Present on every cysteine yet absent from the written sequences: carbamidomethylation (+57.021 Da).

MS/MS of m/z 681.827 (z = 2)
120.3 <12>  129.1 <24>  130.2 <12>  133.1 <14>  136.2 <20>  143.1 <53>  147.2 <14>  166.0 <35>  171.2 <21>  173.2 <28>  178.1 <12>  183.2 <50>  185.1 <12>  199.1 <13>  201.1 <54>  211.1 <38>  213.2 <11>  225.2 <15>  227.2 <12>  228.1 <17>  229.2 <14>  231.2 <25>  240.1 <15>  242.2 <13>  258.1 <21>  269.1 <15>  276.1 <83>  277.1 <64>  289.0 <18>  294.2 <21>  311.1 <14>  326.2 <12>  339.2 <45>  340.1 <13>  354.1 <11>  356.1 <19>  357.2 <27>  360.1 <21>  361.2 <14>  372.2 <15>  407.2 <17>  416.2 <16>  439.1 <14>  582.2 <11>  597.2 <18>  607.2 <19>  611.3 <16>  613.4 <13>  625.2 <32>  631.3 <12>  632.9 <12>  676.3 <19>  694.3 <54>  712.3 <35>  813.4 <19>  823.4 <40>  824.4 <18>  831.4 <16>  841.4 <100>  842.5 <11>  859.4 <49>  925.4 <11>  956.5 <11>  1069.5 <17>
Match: EVQMHSFPLQF
Match confidence: 99%
Species: Homo sapiens
Measured neutral mass: 1361.639 Da
Specificity: one end was not made by the enzyme
Order taken from the database: E1-Q3, M4-H5
Marked peaks: y1 at 166.0, y2 at 294.2, y3 at 407.2, b3 at 357.2, b5 at 625.2, b6 at 712.3, b7 at 859.4, b8 at 956.5, b9 at 1069.5, y2-H2O at 276.1, b2-H2O at 211.1, b3-H2O at 339.2, b5-H2O at 607.2, b6-H2O at 694.3, b7-H2O at 841.4, a2 at 201.1, a5 at 597.2, a7 at 831.4, b7-H2O isotope at 842.5

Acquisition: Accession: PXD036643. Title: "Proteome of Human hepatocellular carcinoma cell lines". The origin of the sample is Homo sapiens. Experimental condition: run type: fraction series; strain: HCCLM3; material: cultured cells; health: hepatocellular carcinoma; medium: DMEM with 10% fetal bovine serum; extract: whole-cell lysate tryptic peptides, high-pH reversed-phase fractionated; fraction: 5. The digest was prepared with trypsin. MS/MS on Q Exactive HF, fragmentation by HCD. Expect fragment mass errors of up to 0.5 m/z.